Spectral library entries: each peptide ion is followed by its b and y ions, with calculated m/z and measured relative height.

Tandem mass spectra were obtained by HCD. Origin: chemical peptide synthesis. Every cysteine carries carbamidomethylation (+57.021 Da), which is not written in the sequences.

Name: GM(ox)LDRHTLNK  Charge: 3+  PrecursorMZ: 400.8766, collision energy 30
(147.1128, 27) "y1"
(205.0641, 20) "b2"
(261.1557, 20) "y2"
(374.2398, 10) "y3"
(384.7274, 42) "y6^2"
(414.1951, 13) "b7^2"
(442.2408, 40) "y7^2"
(470.7371, 10) "b8^2"
(475.2875, 15) "y4"
(498.7829, 100) "y8^2"
(527.7585, 16) "b9^2"

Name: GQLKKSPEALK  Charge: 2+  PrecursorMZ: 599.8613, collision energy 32
(147.1128, 62) "y1"
(186.0873, 100) "b2"
(260.1969, 31) "y2"
(331.2340, 32) "y3"
(470.2665, 28) "b9^2"
(526.8086, 38) "b10^2"
(557.3293, 28) "y5"
(644.3614, 55) "y6"
(772.4564, 92) "y7"
(900.5513, 45) "y8"

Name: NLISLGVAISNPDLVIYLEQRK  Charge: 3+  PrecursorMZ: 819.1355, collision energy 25
(147.1128, 6) "y1"
(228.1343, 55) "b2"
(341.2183, 53) "b3"
(428.2504, 17) "b4"
(431.2725, 4) "y3"
(541.3344, 6) "b5"
(560.3151, 3) "y4"
(598.3559, 7) "b6"
(673.3992, 3) "y5"
(687.3930, 8) "y11^2"
(697.4243, 8) "b7"
(744.4145, 20) "y12^2"
(768.4614, 5) "b8"
(787.9305, 41) "y13^2"
(836.4625, 7) "y6"
(844.4725, 41) "y14^2"
(879.9911, 71) "y15^2"
(929.5253, 26) "y16^2"
(949.5466, 7) "y7"
(958.0360, 100) "y17^2"
(1014.5781, 17) "y18^2"
(1058.0940, 66) "y19^2"
(1114.6361, 17) "y20^2"
(1373.7787, 8) "y11"
(1574.8536, 3) "y13"

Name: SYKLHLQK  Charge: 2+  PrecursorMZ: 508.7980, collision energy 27
(147.1128, 67) "y1"
(251.1026, 20) "b2"
(275.1714, 27) "y2"
(379.1976, 14) "b3"
(383.7503, 71) "y6^2"
(388.2554, 30) "y3"
(435.7452, 17) "b7^2"
(465.2820, 34) "y7^2"
(492.2816, 28) "b4"
(525.3143, 54) "y4"
(629.3406, 26) "b5"
(638.3984, 100) "y5"
(742.4246, 28) "b6"
(766.4934, 92) "y6"
(870.4832, 42) "b7"

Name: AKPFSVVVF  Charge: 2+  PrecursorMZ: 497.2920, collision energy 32
(166.0863, 100) "y1"
(200.1394, 10) "b2"
(265.1547, 35) "y2"
(365.2183, 2) "b7^2"
(444.2605, 2) "b4"
(531.2925, 15) "b5"
(630.3610, 45) "b6"
(729.4294, 48) "b7"
(828.4978, 12) "b8"

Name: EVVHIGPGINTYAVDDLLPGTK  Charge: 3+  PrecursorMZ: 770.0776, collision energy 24
(147.1128, 2) "y1"
(229.1183, 4) "b2"
(233.1264, 1) "b4^2"
(248.1605, 2) "y2"
(305.1819, 4) "y3"
(328.1867, 1) "b3"
(402.2347, 100) "y4"
(451.7584, 2) "b9^2"
(465.2456, 4) "b4"
(479.2662, 4) "y9^2"
(508.7798, 7) "b10^2"
(514.7848, 2) "y10^2"
(515.3188, 14) "y5"
(559.3036, 28) "b11^2"
(578.3297, 7) "b5"
(596.3164, 5) "y11^2"
(628.4028, 7) "y6"
(635.3511, 6) "b6"
(640.8353, 14) "b12^2"
(646.8403, 2) "y12^2"
(676.3539, 30) "b13^2"
(703.8618, 1) "y13^2"
(725.8881, 8) "b14^2"
(732.4039, 1) "b7"
(743.4298, 16) "y7"
(783.4016, 2) "b15^2"
(789.4254, 5) "b8"
(837.4409, 2) "y16^2"
(840.9150, 13) "b16^2"
(858.4567, 60) "y8"
(865.9516, 1) "y17^2"
(897.4570, 9) "b17^2"
(902.5094, 19) "b9"
(953.9991, 3) "b18^2"
(957.5251, 50) "y9"
(991.0231, 1) "y19^2"
(1002.5255, 1) "b19^2"
(1016.5524, 10) "b10"
(1028.5623, 61) "y10"
(1040.5573, 1) "y20^2"
(1081.5601, 2) "b21^2"
(1117.6000, 12) "b11"
(1191.6256, 15) "y11"
(1280.6633, 4) "b12"
(1292.6732, 3) "y12"
(1351.7004, 6) "b13"
(1406.7162, 2) "y13"
(1450.7689, 1) "b14"
(1680.8228, 1) "b16"
(1793.9069, 1) "b17"

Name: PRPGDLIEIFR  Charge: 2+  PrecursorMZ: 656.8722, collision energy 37
(175.1190, 51) "y1"
(254.1611, 91) "b2"
(318.6768, 2) "b6^2"
(322.1874, 8) "y2"
(375.2189, 3) "b7^2"
(408.2354, 1) "b4"
(435.2714, 25) "y3"
(439.7402, 8) "b8^2"
(496.2822, 6) "b9^2"
(523.2623, 44) "b5"
(530.2953, 8) "y9^2"
(564.3140, 6) "y4"
(608.3458, 8) "y10^2"
(636.3464, 15) "b6"
(677.3981, 8) "y5"
(749.4304, 9) "b7"
(790.4822, 47) "y6"
(878.4730, 39) "b8"
(905.5091, 6) "y7"
(962.5306, 10) "y8"
(991.5571, 9) "b9"
(1059.5834, 100) "y9"
(1138.6255, 5) "b10"

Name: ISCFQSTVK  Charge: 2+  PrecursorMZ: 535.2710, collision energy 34
(147.1128, 15) "y1"
(201.1234, 16) "b2"
(246.1812, 8) "y2"
(347.2289, 8) "y3"
(434.2609, 26) "y4"
(435.2129, 10) "y7^2"
(562.3195, 23) "y5"
(709.3879, 41) "y6"
(869.4186, 49) "y7"
(956.4506, 100) "y8"

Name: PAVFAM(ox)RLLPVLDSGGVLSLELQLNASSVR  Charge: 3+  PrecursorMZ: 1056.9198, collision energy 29
(169.0972, 6) "b2"
(175.1190, 30) "y1"
(268.1656, 19) "b3"
(361.2194, 18) "y3"
(448.2514, 30) "y4"
(519.2885, 24) "y5"
(633.3315, 45) "y6"
(746.4155, 51) "y7"
(820.9451, 44) "b16^2"
(821.9598, 18) "y16^2"
(870.4793, 25) "b17^2"
(874.4741, 46) "y8"
(902.4917, 12) "b8"
(970.5374, 15) "b19^2"
(987.5582, 54) "y9"
(1015.5757, 100) "b9"
(1116.6007, 42) "y10"
(1211.6969, 12) "b11"
(1229.6848, 36) "y11"
(1316.7168, 54) "y12"
(1324.7810, 14) "b12"
(1429.8009, 56) "y13"

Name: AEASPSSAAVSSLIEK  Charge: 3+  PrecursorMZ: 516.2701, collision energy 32
(147.1128, 18) "y1"
(195.1234, 2) "y3^2"
(201.0870, 16) "b2"
(272.1241, 5) "b3"
(276.1554, 19) "y2"
(338.6974, 3) "y6^2"
(359.1561, 2) "b4"
(388.2316, 2) "y7^2"
(389.2395, 18) "y3"
(456.2089, 2) "b5"
(502.3235, 13) "y4"
(543.2409, 4) "b6"
(589.3555, 23) "y5"
(676.3876, 100) "y6"
(701.3101, 7) "b8"
(772.3472, 18) "b9"
(775.4560, 26) "y7"
(846.4931, 15) "y8"
(1004.5623, 2) "y10"
(1091.5942, 2) "y11"

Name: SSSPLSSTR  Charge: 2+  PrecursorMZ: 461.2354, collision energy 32
(175.0713, 12) "b2"
(175.1190, 14) "y1"
(276.1666, 3) "y2"
(330.6874, 56) "y6^2"
(363.1987, 12) "y3"
(374.2034, 7) "y7^2"
(450.2307, 100) "y4"
(563.3148, 64) "y5"
(660.3675, 99) "y6"
(747.3995, 36) "y7"
(834.4316, 3) "y8"

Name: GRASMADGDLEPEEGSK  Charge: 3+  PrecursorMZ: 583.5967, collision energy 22
(147.1128, 1) "y1"
(214.1299, 1) "b2"
(287.6419, 1) "b6^2"
(291.1663, 2) "y3"
(323.6558, 31) "y6^2"
(345.1554, 3) "b7^2"
(372.1990, 1) "b4"
(373.6661, 2) "b8^2"
(388.1771, 2) "y7^2"
(420.2089, 2) "y4"
(431.1796, 15) "b9^2"
(444.7191, 6) "y8^2"
(487.7216, 20) "b10^2"
(502.2326, 1) "y9^2"
(503.2395, 3) "b5"
(530.7433, 1) "y10^2"
(549.2515, 1) "y5"
(552.2429, 30) "b11^2"
(574.2766, 10) "b6"
(588.2568, 1) "y11^2"
(646.3043, 100) "y6"
(665.2906, 1) "b13^2"
(689.2956, 7) "y13^2"
(689.3035, 7) "b7"
(729.8119, 1) "b14^2"
(746.3250, 3) "b8"
(758.3226, 1) "b15^2"
(775.3469, 32) "y7"
(861.3519, 34) "b9"
(888.4309, 7) "y8"
(974.4360, 11) "b10"
(1003.4578, 2) "y9"
(1060.4794, 1) "y10"
(1103.4786, 10) "b11"

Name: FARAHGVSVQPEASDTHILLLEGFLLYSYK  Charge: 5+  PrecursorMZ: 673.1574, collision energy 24
(147.1128, 1) "y1"
(199.1077, 1) "y3^2"
(219.1128, 1) "b2"
(280.6394, 1) "y4^2"
(310.1761, 1) "y2"
(320.6693, 1) "b6^2"
(337.1814, 2) "y5^2"
(351.8578, 1) "b10^3"
(370.2036, 1) "b7^2"
(393.7234, 3) "y6^2"
(397.2082, 3) "y3"
(413.7196, 1) "b8^2"
(427.2229, 1) "b12^3"
(450.9019, 1) "b13^3"
(463.2538, 2) "b9^2"
(467.2577, 2) "y7^2"
(495.7684, 1) "y8^2"
(527.2831, 14) "b10^2"
(560.2715, 14) "y4"
(575.8094, 1) "b11^2"
(583.3099, 1) "b5"
(597.6238, 1) "b17^3"
(616.8317, 1) "y10^2"
(635.3185, 3) "b18^3"
(640.3307, 2) "b12^2"
(640.3314, 2) "b6"
(673.0132, 34) "b19^3"
(673.3555, 100) "y5"
(673.3737, 100) "y11^2"
(675.8493, 1) "b13^2"
(710.7079, 15) "b20^3"
(739.3998, 1) "b7"
(748.4026, 5) "b21^3"
(770.4070, 1) "y20^3"
(776.8788, 1) "b15^2"
(786.4396, 8) "y6"
(791.4167, 4) "b22^3"
(810.4239, 14) "b23^3"
(827.4026, 1) "b16^2"
(859.4467, 3) "b24^3"
(895.9321, 1) "b17^2"
(925.5002, 1) "b9"
(933.5081, 1) "y7"
(990.5295, 3) "y8"
(1009.0161, 1) "b19^2"
(1042.0592, 1) "y18^2"
(1053.5588, 1) "b10"
(1065.5582, 2) "b20^2"
(1119.5721, 1) "y9"
(1122.1002, 1) "b21^2"
(1215.1322, 2) "b23^2"
(1288.6664, 1) "b24^2"

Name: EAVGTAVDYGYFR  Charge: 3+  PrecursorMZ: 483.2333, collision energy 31
(175.1190, 20) "y1"
(201.0870, 6) "b2"
(243.1290, 3) "y3^2"
(271.6397, 1) "y4^2"
(300.1554, 2) "b3"
(322.1874, 24) "y2"
(353.1714, 4) "y5^2"
(357.1768, 1) "b4"
(458.2245, 1) "b5"
(485.2507, 28) "y3"
(529.2617, 2) "b6"
(542.2722, 100) "y4"
(628.3301, 2) "b7"
(705.3355, 42) "y5"
(820.3624, 42) "y6"
(919.4308, 3) "y7"
(990.4680, 1) "y8"